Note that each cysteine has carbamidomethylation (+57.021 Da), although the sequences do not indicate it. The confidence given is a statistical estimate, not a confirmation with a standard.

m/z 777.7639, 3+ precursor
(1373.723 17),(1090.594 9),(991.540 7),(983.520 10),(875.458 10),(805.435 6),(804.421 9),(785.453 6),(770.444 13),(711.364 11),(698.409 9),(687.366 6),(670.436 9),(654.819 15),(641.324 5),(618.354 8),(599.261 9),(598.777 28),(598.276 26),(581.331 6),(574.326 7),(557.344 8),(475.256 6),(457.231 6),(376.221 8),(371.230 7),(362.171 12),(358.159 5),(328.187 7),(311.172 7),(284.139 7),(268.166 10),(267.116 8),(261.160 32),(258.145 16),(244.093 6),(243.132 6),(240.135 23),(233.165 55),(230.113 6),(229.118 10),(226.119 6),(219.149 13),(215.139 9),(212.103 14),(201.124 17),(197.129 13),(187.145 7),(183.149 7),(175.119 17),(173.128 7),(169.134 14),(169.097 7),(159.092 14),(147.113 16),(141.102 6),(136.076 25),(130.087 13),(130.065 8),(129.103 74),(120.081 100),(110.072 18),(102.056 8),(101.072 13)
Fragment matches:
101.072: imm. Q
102.056: imm. E
120.081: imm. F
129.103: y1-H2O
130.087: y1-NH3
147.113: y1
159.092: imm. W
233.165: a2
258.145: y2-NH3
261.160: b2
328.187: internal VDI
358.159: internal DIE
362.171: internal FVD
371.230: internal IEK
376.221: y3
457.231: internal VDIE
475.256: b4
618.354: y5
687.366: y11^2+
804.421: y6
875.458: y7
1090.594: y9
1373.723: y11
First choice: IFVDIEKLPWSKAWELTQK
Confidence: firm
Mods: none
Formula: C112H171N25O29
Monoisotopic mass: 2330.2675 Da
Mass error: +1.0 ppm
Cleavages seen: 9 of 18
From protein: Glycogen phosphorylase, liver form (PYGL, P06737)
Protein positions: 353-371
Protein's organism: Homo sapiens
Precursor neutral mass: 2330.270 Da

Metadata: The sample under study is from Homo sapiens. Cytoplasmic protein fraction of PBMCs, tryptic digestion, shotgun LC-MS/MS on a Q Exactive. Recorded for this sample: material: peripheral blood mononuclear cells; treatment: inflammatory stimulation; extract: cytoplasmic protein fraction; method: Q Exactive, shotgun LC-MS/MS. Protein cleavage by trypsin. The method of fragmentation was HCD.